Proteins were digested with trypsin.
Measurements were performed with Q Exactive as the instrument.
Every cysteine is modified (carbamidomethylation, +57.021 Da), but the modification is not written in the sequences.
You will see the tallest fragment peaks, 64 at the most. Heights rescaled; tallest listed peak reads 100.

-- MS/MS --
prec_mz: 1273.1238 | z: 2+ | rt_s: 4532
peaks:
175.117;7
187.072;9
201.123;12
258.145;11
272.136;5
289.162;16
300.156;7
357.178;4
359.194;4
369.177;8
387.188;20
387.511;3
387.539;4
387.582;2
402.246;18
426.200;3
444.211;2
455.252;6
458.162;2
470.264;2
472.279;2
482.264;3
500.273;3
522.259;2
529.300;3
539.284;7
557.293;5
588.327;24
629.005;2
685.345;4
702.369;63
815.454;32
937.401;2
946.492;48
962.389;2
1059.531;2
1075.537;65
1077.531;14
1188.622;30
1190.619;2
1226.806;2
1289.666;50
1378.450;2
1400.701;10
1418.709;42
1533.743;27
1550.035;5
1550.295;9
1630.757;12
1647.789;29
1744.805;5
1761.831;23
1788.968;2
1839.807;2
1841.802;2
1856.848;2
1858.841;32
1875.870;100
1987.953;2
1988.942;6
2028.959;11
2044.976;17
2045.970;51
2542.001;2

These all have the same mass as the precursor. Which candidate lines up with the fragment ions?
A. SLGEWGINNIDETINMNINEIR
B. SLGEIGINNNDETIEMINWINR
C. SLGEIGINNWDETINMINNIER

B = SLGEIGINNNDETIEMINWINR. b and y ions matched to peaks: 4 for A, 22 for B and 11 for C.

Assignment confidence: firm
Peak identities:
y1 175.117
internal-GE 187.072
b2 201.123
b3 258.145
y2-NH3 272.136
y2 289.162
internal-LGE 300.156
internal-GEIG 357.178
a4 359.194
b4-H2O 369.177
b4 387.188
y3 402.246
internal-NNND 458.162
a5 472.279
b5-H2O 482.264
b5 500.273
a6 529.300
b6-H2O 539.284
b6 557.293
y4 588.327
y5-NH3 685.345
y5 702.369
y6 815.454
y7 946.492
y8 1075.537
y9 1188.622
y10 1289.666
y11-H2O 1400.701
y11 1418.709
y12 1533.743
y13-NH3 1630.757
y13 1647.789
y14-NH3 1744.805
y14 1761.831
y15-NH3 1858.841
y15 1875.870
y16 1988.942
y17-NH3 2028.959
y17 2045.970